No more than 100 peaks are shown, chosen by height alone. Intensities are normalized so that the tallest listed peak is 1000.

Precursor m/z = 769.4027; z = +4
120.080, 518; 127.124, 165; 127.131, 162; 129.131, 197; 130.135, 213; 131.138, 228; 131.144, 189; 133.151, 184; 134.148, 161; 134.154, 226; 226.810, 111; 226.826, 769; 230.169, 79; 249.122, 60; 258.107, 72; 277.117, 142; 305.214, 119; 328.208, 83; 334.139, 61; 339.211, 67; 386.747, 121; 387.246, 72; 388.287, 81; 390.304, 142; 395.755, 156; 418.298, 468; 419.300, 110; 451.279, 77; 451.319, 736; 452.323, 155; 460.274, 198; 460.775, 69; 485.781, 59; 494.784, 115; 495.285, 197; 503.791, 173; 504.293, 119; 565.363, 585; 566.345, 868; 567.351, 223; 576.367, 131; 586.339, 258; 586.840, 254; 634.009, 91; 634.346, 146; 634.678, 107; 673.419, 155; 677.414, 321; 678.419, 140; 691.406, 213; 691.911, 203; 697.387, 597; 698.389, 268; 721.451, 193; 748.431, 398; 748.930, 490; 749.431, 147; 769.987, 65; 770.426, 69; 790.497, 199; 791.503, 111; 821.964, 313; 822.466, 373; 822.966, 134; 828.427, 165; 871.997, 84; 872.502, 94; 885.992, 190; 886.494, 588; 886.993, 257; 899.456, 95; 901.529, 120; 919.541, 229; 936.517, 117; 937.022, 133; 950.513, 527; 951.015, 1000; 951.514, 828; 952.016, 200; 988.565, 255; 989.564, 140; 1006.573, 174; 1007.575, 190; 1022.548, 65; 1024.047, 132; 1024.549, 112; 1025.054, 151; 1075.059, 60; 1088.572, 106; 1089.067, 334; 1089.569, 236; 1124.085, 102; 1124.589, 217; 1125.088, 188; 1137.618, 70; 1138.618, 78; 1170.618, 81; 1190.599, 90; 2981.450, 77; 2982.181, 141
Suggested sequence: (tmtpro)-LPSALDNRPLNFQEFEAMMDK(tmtpro)
Confidence: confident, 99%
Mods: a TMTpro tag on the N-terminus and a TMTpro tag on K21 | Theoretical neutral mass: 3073.5862 Da | Mass error: -1.5 ppm | Protein match: UvrABC system protein B (uvrB, Q6MKS1) | Location: 426-446 | Taxon: Bdellovibrio bacteriovorus
Explained peaks: b14^2+ iso1 = 951.02 | y2 = 566.35 | b14^2+ iso2 = 951.51 | y1 = 451.32 | y3 = 697.39 | b14^2+ = 950.51 | imm(F) = 120.08 | b11^2+ iso1 = 748.93 | b1 = 418.30 | b11^2+ = 748.43 | b12^2+ iso1 = 822.47 | b12^2+ = 821.96 | y3 iso1 = 698.39 | b8^2+ = 586.34 | b8^2+ iso1 = 586.84 | reporter ion = 131.14 | reporter ion = 134.15 | y2 iso1 = 567.35 | b17^2+ iso1 = 1124.59 | reporter ion = 130.14 | b10^2+ = 691.41 | b10^2+ iso1 = 691.91 | b14^2+ iso3 = 952.02 | reporter ion = 129.13 | b13^2+ = 885.99 | reporter ion = 131.14 | b17^2+ iso2 = 1125.09 | reporter ion = 133.15 | reporter ion = 127.12 | y4 = 828.43 | reporter ion = 127.13 | reporter ion = 134.15 | b4 = 673.42 | y1 iso1 = 452.32 | b15^2+ iso2 = 1025.05 | b11^2+ iso2 = 749.43 | a1 = 390.30 | b12^2+ iso2 = 822.97 | b15^2+ = 1024.05 | b6 = 901.53 | whole tag = 305.21 | b15^2+ iso1 = 1024.55 | b1 iso1 = 419.30 | b16^2+ = 1088.57 | b17^2+ = 1124.09 | y5 = 899.46
Likely also present: (tmtpro)-LSATLESMFADDGVNK(tmtpro) [z=3] - y2 = 565.36 | b3 = 576.37 | b4 = 677.41 | y4 = 721.45 | b5 = 790.50 | b6 = 919.54 | b7 = 1006.57 | y7 = 1022.55 | b8 = 1137.62

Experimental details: The specimen is from Bdellovibrio bacteriovorus HD100. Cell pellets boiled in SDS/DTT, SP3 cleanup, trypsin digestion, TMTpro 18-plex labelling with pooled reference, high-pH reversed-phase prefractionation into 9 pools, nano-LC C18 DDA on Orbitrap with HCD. Sample details: strain: HD100 and K-12 MG1655; material: cell pellet; genotype: wild type; medium: Ca/HEPES buffer. Cleaved with trypsin. MS used: Orbitrap Fusion Lumos.